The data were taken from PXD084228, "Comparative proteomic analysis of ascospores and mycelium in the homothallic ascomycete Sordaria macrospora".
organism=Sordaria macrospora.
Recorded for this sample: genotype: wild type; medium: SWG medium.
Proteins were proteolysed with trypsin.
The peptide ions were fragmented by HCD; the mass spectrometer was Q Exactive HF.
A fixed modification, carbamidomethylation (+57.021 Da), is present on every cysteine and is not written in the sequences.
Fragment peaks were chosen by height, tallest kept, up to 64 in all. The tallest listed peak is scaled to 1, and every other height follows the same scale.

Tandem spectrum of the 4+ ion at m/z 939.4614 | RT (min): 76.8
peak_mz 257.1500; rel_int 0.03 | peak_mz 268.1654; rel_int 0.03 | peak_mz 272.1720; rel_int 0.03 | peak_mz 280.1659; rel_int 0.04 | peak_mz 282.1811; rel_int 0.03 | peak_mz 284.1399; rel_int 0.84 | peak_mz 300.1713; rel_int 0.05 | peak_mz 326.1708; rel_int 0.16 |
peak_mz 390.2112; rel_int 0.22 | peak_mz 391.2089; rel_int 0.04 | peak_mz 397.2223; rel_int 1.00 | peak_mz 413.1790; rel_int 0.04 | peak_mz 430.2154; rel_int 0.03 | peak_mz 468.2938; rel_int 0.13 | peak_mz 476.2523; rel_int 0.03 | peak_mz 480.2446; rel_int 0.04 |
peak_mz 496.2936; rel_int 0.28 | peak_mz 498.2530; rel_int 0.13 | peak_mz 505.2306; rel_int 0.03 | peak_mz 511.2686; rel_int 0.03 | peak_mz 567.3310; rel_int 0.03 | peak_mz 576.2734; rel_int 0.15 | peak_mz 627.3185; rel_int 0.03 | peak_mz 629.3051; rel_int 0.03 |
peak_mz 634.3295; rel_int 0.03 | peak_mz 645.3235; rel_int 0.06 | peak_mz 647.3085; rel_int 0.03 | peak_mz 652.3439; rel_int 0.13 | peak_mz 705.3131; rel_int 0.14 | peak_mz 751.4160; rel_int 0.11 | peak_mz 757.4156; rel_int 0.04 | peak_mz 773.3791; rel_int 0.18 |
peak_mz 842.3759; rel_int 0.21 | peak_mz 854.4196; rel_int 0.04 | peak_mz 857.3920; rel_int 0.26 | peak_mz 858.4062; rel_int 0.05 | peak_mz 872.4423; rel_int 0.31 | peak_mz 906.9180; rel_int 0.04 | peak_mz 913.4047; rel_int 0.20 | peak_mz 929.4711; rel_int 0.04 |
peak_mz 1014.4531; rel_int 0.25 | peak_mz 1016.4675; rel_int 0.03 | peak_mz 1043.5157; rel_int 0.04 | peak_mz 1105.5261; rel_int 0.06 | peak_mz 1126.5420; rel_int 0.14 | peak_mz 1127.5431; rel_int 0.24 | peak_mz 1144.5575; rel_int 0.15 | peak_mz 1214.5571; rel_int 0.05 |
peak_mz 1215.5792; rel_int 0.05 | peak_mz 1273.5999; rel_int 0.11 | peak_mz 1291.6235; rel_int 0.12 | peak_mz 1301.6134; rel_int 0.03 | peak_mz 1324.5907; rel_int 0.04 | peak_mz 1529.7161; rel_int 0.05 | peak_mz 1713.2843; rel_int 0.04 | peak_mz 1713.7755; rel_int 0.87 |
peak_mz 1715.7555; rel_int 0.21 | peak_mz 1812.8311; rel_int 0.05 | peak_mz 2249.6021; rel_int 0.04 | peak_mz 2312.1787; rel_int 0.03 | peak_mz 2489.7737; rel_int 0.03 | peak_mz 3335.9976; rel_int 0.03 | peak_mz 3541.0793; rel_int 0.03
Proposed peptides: {"DPLATFQVGNTFPSAPWLVPSNNSSLTAHEADNTR": "98%"}
PTMs: none
Chemical formula: C165H248N46O55
Monoisotopic mass: 3753.8023 Da
Explained intensity: 84%
Bonds covered: 22 of 34
Species: Sordaria macrospora
Measured neutral mass: 3753.816 Da
Order taken from the database: D1-L3, A4-T5, P13-L18, P20-S21, N33-R35
Annotation:
peak_mz 257.1500; rel_int 0.03; annotation ? | peak_mz 268.1654; rel_int 0.03; annotation ? | peak_mz 272.1720; rel_int 0.03; annotation ? | peak_mz 280.1659; rel_int 0.04; annotation ? | peak_mz 282.1811; rel_int 0.03; annotation internal-PLA | peak_mz 284.1399; rel_int 0.84; annotation internal-PW | peak_mz 300.1713; rel_int 0.05; annotation internal-WL | peak_mz 326.1708; rel_int 0.16; annotation b3 |
peak_mz 390.2112; rel_int 0.22; annotation y3 | peak_mz 391.2089; rel_int 0.04; annotation ? | peak_mz 397.2223; rel_int 1.00; annotation internal-PWL | peak_mz 413.1790; rel_int 0.04; annotation y7-17(2+) | peak_mz 430.2154; rel_int 0.03; annotation ? | peak_mz 468.2938; rel_int 0.13; annotation ? | peak_mz 476.2523; rel_int 0.03; annotation internal-TFQV | peak_mz 480.2446; rel_int 0.04; annotation b5-18 |
peak_mz 496.2936; rel_int 0.28; annotation internal-PWLV | peak_mz 498.2530; rel_int 0.13; annotation b5 | peak_mz 505.2306; rel_int 0.03; annotation y4 | peak_mz 511.2686; rel_int 0.03; annotation ? | peak_mz 567.3310; rel_int 0.03; annotation ? | peak_mz 576.2734; rel_int 0.15; annotation y5 | peak_mz 627.3185; rel_int 0.03; annotation b6-18 | peak_mz 629.3051; rel_int 0.03; annotation ? |
peak_mz 634.3295; rel_int 0.03; annotation ? | peak_mz 645.3235; rel_int 0.06; annotation b6 | peak_mz 647.3085; rel_int 0.03; annotation ? | peak_mz 652.3439; rel_int 0.13; annotation internal-PSAPWL | peak_mz 705.3131; rel_int 0.14; annotation y6 | peak_mz 751.4160; rel_int 0.11; annotation ? | peak_mz 757.4156; rel_int 0.04; annotation ? | peak_mz 773.3791; rel_int 0.18; annotation b7 |
peak_mz 842.3759; rel_int 0.21; annotation y7 | peak_mz 854.4196; rel_int 0.04; annotation ? | peak_mz 857.3920; rel_int 0.26; annotation y16(2+) | peak_mz 858.4062; rel_int 0.05; annotation ? | peak_mz 872.4423; rel_int 0.31; annotation b8 | peak_mz 906.9180; rel_int 0.04; annotation y17(2+) | peak_mz 913.4047; rel_int 0.20; annotation y8 | peak_mz 929.4711; rel_int 0.04; annotation b9 |
peak_mz 1014.4531; rel_int 0.25; annotation y9 | peak_mz 1016.4675; rel_int 0.03; annotation ? | peak_mz 1043.5157; rel_int 0.04; annotation b10 | peak_mz 1105.5261; rel_int 0.06; annotation ? | peak_mz 1126.5420; rel_int 0.14; annotation b11-18 | peak_mz 1127.5431; rel_int 0.24; annotation y10 | peak_mz 1144.5575; rel_int 0.15; annotation b11 | peak_mz 1214.5571; rel_int 0.05; annotation y11 |
peak_mz 1215.5792; rel_int 0.05; annotation ? | peak_mz 1273.5999; rel_int 0.11; annotation b12-18 | peak_mz 1291.6235; rel_int 0.12; annotation b12 | peak_mz 1301.6134; rel_int 0.03; annotation y12 | peak_mz 1324.5907; rel_int 0.04; annotation ? | peak_mz 1529.7161; rel_int 0.05; annotation y14 | peak_mz 1713.2843; rel_int 0.04; annotation ? | peak_mz 1713.7755; rel_int 0.87; annotation y16 |
peak_mz 1715.7555; rel_int 0.21; annotation ? | peak_mz 1812.8311; rel_int 0.05; annotation y17 | peak_mz 2249.6021; rel_int 0.04; annotation ? | peak_mz 2312.1787; rel_int 0.03; annotation ? | peak_mz 2489.7737; rel_int 0.03; annotation ? | peak_mz 3335.9976; rel_int 0.03; annotation ? | peak_mz 3541.0793; rel_int 0.03; annotation ?